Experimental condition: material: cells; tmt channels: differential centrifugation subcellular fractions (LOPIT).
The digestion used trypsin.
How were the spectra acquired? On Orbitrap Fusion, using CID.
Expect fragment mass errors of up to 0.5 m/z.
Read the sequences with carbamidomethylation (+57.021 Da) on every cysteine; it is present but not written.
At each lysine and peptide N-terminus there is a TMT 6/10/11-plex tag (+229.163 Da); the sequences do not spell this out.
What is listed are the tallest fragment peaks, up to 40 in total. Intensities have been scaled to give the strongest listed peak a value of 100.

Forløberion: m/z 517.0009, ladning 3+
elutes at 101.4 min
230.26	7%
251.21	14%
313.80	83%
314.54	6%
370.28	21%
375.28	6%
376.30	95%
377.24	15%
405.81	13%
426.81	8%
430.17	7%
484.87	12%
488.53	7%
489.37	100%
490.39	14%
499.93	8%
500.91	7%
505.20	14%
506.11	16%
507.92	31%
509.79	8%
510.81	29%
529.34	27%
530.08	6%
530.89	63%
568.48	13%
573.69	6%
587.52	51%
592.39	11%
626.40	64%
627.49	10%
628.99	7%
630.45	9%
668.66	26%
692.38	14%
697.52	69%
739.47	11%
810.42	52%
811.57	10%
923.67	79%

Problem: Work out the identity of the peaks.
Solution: y1 +K at 376.30, y2 +L at 489.37, y4 +LH at 739.47, y4^2+ at 370.28, y5^2+ +I at 426.81, y6 +A at 923.67, y7^2+ +P at 510.81, b2 +EA at 430.17, b3 +V at 529.34, b5 +PA at 697.52, b6 +I at 810.42, b6^2+ at 405.81, b8^2+ +LH at 530.89, b9^2+ +L at 587.52, y3^2+ or b4^2+ at 313.80, y3 or b4 at 626.40, y1 M+1 at 377.24, y2 M+1 at 490.39, b6 M+1 at 811.57

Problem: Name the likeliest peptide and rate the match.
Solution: EAVPAILHLK - high

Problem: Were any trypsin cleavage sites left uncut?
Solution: It has none.

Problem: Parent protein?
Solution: Narbonolide/10-deoxymethynolide synthase PikA1 (PAPYR_8948, A0ABQ8U9J5), residues 3198 to 3207.

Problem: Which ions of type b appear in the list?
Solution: b2, b3, b5, b6, b8 and b9.

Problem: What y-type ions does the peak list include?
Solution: y1, y2, y4, y5, y6 and y7.